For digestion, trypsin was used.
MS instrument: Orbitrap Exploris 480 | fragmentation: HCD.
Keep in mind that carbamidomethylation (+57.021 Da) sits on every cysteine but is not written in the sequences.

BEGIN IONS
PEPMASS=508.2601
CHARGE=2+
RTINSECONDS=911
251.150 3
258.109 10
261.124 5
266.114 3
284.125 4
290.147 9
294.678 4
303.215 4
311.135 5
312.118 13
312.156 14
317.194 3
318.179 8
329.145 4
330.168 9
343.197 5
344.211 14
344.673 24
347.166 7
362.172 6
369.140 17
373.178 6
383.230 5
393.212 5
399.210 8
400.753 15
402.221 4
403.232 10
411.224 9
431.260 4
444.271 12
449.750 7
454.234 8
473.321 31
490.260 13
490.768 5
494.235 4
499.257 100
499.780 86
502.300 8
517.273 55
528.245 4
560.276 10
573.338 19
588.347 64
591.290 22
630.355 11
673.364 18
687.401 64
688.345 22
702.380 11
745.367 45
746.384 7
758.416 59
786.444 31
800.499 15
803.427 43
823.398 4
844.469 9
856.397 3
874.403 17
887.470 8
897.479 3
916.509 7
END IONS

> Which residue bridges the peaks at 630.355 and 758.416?
The spacing of 128.061 matches glutamine (Q), whose residue mass is 128.059.

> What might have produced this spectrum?
EQQINLDR
Estimated confidence: 95%

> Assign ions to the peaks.
290.147 -> y2 | 403.232 -> y3 | 517.273 -> y4 | 630.355 -> y5 | 758.416 -> y6 | 258.109 -> b2 | 499.257 -> b4 | 369.140 -> b3-NH3 | 823.398 -> b7-H2O
Likely also present: AAEGPPFGDR (2+), giving 329.145 -> b4 | 347.166 -> y3 | 494.235 -> y4 | 591.290 -> y5 | 688.345 -> y6 | 745.367 -> y7 | 874.403 -> y8